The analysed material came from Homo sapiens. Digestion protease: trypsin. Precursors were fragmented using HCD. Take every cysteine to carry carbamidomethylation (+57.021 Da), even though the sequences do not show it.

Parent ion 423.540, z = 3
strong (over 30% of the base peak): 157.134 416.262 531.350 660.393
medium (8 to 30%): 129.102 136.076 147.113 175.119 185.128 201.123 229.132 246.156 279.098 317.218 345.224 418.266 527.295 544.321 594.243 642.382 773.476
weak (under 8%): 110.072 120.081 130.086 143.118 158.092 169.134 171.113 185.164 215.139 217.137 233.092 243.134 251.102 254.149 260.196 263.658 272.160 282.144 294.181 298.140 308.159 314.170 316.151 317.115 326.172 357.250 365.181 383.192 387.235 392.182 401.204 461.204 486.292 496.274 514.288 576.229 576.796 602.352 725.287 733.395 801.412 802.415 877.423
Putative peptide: YDLSDMQAVAR
Assignment confidence: probable
Mods: none
Monoisotopic mass: 1267.5867 Da
Backbone bonds with an ion: 8 of 10
Taxon: Homo sapiens
Precursor neutral mass: 1267.598 Da
Order not fixed by the main ion series: Y1-D2, S4-D5
Identified fragments: 136.076 imm(Y), 158.092 y1-NH3, 175.119 y1, 229.132 y2-NH3, 246.156 y2, 251.102 a2, 279.098 b2, 298.140 DLS-H2O internal, 316.151 DLS internal, 345.224 y3, 392.182 b3, 416.262 y4, 461.204 b4-H2O, 527.295 y5-NH3, 544.321 y5, 576.229 b5-H2O, 594.243 b5, 725.287 b6, 877.423 y8